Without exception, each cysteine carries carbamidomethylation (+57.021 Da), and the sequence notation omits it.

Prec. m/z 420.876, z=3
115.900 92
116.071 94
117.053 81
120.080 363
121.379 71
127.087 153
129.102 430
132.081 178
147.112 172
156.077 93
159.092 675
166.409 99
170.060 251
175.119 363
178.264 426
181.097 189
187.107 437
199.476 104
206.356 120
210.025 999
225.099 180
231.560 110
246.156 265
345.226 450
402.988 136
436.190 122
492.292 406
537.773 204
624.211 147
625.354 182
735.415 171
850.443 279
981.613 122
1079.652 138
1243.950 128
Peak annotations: 175.119 y1 +R; 246.156 y2 +A; 345.226 y3 +V; 492.292 y4 +F; 735.415 y6 +DK; 850.443 y7 +D; 537.773 y9++ +SH; 120.080 Imm-F; 159.092 Imm-W
Candidate: WSHDDKFVAR - secure, 99%
Chemical formula: C57H81N17O16
Share of listed intensity explained: 38%
Backbone bonds with an ion: 7 of 9
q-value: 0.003
Source protein: Eukaryotic translation initiation factor 3 subunit B (eIF3b, Q0E940)
Residues: 303-312
Species: Drosophila melanogaster

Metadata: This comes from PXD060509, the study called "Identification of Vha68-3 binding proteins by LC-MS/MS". The sample comes from Drosophila melanogaster. Sample conditions: strain: S2 cell line; material: cells; extract: anti-HA immunoprecipitate, in-gel digest. Cleaved with trypsin. Spectra were acquired on Orbitrap Fusion Lumos. Charge deconvolution was applied to those fragments whose charge was readable.